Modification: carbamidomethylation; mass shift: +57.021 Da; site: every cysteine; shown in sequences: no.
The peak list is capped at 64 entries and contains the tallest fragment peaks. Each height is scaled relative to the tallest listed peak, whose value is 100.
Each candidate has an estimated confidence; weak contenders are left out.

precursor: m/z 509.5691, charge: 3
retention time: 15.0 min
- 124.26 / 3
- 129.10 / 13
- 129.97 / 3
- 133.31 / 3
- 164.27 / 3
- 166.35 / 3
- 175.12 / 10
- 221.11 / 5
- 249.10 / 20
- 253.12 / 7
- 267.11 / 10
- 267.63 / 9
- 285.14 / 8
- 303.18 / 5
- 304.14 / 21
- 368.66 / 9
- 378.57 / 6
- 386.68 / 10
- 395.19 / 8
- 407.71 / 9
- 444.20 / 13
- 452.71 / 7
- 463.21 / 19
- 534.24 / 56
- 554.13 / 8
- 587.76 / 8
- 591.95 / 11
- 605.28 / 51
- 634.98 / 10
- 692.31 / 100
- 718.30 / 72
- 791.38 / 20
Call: EHFHGQVSAACQR
How sure: secure
Chemical formula: C63H95N23O20S
Precursor error: +0.7 ppm
Backbone bonds with an ion: 8 of 12
Neutral mass: 1525.685 Da
Order not fixed by the main ion series: E1-H2, F3-Q6
Identified fragments:
175.12  y1
303.18  y2
463.21  y3
534.24  y4
267.63  y4²⁺
605.28  y5
692.31  y6
791.38  y7
267.11  b2
368.66  b6²⁺
249.10  b2-H2O
718.30  b6-H2O
452.71  b8-H2O²⁺
285.14  internal-HF

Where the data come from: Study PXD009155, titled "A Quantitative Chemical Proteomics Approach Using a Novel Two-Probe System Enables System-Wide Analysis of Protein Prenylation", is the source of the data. Organisms in this study: Homo sapiens and Mus musculus. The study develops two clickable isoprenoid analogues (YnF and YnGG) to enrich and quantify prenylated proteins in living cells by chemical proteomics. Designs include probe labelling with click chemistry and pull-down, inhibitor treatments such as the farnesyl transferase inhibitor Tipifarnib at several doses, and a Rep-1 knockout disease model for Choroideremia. Cleavage enzyme: trypsin. Acquired on Q Exactive.